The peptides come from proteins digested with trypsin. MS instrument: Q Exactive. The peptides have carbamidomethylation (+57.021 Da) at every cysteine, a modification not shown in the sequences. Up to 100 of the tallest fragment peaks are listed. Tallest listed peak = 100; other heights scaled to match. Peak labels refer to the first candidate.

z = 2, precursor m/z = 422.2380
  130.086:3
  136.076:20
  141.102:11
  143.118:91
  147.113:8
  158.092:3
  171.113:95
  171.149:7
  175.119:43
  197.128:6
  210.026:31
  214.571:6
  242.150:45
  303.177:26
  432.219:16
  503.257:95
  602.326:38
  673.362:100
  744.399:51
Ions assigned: no assignments
Candidates: no confident match
Neutral mass: 842.461 Da